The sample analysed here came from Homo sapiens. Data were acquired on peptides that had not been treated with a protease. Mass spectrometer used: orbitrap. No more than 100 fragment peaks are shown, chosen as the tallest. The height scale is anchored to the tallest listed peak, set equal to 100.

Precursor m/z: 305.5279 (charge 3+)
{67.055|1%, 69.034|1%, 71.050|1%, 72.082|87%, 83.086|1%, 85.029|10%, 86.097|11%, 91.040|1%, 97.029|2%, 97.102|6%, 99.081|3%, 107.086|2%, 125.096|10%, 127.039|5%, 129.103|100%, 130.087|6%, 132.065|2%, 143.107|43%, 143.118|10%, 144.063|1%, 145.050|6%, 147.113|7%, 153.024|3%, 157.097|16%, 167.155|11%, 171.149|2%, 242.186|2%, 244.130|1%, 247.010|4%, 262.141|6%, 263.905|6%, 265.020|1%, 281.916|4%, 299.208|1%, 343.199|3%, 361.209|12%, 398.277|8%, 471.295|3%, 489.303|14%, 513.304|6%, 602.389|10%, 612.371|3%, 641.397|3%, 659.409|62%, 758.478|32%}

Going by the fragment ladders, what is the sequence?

Given a precursor m/z of 305.5279 and a charge of 3+, the neutral mass equals 913.562 Da.

y series from the C-terminal end, starting value H2O + H+ (19.018):
y1 147.113: +128.095 = K
y2 262.141: +115.028 = D
y3 361.209: +99.068 = V
y4 489.303: +128.094 = K
y5 602.389: +113.086 = L/I
y6 659.409: +57.020 = G
y7 758.478: +99.069 = V
Taking the last y ion from MH+ leaves 156.09 = a gap, perhaps R, or G + V

Combined: (156.09 Da)VGLKVDK. These steps give only the mass of each gap. L = Leu or Ile.

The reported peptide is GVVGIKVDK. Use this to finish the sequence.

- GV: calculated 156.090, observed 156.09
Peptide mass: 913.560 Da (calculated).

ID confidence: confident
Fragment assignments: a(2)+ 129.103; imm(V) 72.082; y(6)+ 659.409; y(7)+ 758.478; b(2)+ 157.097; y(4)+ 489.303; y(3)+ 361.209; imm(L/I) 86.097; y(5)+ 602.389; int. VGIK 398.277; y(1)+ 147.113; y(2)+ 262.141; y(1)-NH3+ 130.087; y(3)-H2O+ 343.199; y(4)-H2O+ 471.295; y(6)-H2O+ 641.397; int. IK 242.186; int. GIK 299.208; y(2)-H2O+ 244.130